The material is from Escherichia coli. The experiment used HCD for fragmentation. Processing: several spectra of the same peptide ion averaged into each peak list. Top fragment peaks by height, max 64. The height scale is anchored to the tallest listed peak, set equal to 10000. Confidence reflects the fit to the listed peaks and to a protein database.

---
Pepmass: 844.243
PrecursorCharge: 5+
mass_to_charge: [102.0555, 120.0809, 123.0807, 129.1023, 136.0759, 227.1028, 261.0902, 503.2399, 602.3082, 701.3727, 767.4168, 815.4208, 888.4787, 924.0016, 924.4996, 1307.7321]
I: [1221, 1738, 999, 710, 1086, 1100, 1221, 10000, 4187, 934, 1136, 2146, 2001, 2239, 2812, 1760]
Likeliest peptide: VVELEKPHYIVPEIEAIATDMLIQLEEEGLNVVPC[+57.0215]AR [0.60]
Assigned peaks:
- 503.2399: y4
- 602.3082: y5
- 701.3727: y6
- 815.4208: y7
- 1307.7321: b11
- 767.4168: b13^2+
- 888.4787: b15^2+
- 924.0016: b16^2+
- 227.1028: internal PE
- 102.0555: imm. E
- 136.0759: imm. Y
- 924.4996: b16^2+ M+1